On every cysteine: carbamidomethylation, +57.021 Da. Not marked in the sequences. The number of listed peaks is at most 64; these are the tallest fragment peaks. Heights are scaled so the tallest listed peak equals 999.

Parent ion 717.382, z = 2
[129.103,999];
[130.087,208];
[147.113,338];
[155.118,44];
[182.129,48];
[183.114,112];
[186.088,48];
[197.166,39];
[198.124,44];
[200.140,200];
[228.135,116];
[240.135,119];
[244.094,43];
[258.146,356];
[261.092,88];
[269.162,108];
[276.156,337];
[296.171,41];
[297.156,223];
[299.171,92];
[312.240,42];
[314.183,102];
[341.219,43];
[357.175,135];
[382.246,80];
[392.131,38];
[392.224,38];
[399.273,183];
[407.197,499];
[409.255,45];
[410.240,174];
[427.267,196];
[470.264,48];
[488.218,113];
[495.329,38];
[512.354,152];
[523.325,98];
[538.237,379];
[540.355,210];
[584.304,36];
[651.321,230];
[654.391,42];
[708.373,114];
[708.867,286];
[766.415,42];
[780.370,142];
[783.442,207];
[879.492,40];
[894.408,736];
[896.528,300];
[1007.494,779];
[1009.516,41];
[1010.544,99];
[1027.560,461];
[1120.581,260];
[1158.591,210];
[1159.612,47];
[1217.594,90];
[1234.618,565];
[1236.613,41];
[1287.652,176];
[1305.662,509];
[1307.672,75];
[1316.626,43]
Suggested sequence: KANLINELMMEK, 99%
Chemical formula: C61H108N16O19S2
Theoretical neutral mass: 1432.7418 Da
Cleavages seen: 11 of 11
Neutral mass: 1432.749 Da
Peak annotations:
147.113	y(1)
276.156	y(2)
407.197	y(3)
538.237	y(4)
651.321	y(5)
780.370	y(6)
894.408	y(7)
1007.494	y(8)
1120.581	y(9)
1234.618	y(10)
1305.662	y(11)
200.140	b(2)
314.183	b(3)
427.267	b(4)
540.355	b(5)
654.391	b(6)
783.442	b(7)
392.224	b(7)(2+)
896.528	b(8)
1027.560	b(9)
1158.591	b(10)
1287.652	b(11)
129.103	y(1)-H2O
130.087	y(1)-NH3
258.146	y(2)-H2O
1217.594	y(10)-NH3
182.129	b(2)-H2O
183.114	b(2)-NH3
296.171	b(3)-H2O
297.156	b(3)-NH3
409.255	b(4)-H2O
410.240	b(4)-NH3
523.325	b(5)-NH3
766.415	b(7)-NH3
879.492	b(8)-NH3
1010.544	b(9)-NH3
399.273	a(4)
512.354	a(5)
708.373	precursor-H2O(2+)
708.867	precursor-NH3(2+)
186.088	AN internal
228.135	NL internal
244.094	NE internal
261.092	ME internal
299.171	ANL internal
341.219	NLI internal
357.175	INE internal
392.131	MME internal
470.264	LINE internal
488.218	NELM internal

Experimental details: Sample organism: Homo sapiens. Protein cleavage by trypsin. Precursors were fragmented using HCD.